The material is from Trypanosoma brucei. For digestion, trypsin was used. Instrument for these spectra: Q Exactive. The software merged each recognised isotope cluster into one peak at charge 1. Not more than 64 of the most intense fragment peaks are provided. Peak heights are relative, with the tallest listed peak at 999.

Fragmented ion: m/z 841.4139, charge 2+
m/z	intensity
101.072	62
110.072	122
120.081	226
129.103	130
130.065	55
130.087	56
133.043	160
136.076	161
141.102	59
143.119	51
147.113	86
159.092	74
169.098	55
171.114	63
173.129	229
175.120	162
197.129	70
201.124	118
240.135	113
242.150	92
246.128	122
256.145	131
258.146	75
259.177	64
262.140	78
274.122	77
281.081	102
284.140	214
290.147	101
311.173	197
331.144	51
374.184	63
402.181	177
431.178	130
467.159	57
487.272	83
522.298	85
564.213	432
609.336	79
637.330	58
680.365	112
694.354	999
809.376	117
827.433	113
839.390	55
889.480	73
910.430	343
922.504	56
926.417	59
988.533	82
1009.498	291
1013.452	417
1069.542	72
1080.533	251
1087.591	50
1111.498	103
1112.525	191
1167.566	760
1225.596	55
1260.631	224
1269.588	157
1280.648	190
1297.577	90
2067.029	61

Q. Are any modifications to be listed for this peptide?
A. Yes, this peptide has carbamidomethylation on C4.

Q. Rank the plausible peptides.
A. AGLC(cam)ISAVTDPTFSSR
Estimated confidence: high
Also possible: -

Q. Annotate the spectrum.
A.
101.072	a2
120.081	Imm-F
133.043	Imm-C(cam)
175.120	y1
240.135	internal SAV-H2O
242.150	b3
258.146	internal SAV
331.144	internal GLC(cam)
374.184	a4
402.181	b4
694.354	y6
809.376	y7
910.430	y8
1009.498	y9
1080.533	y10
1167.566	y11
1280.648	y12

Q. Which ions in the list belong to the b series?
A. b3 and b4.

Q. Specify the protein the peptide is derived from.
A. CTP synthase (TB927.1.1240, Q4GZ95), residues 514 to 529.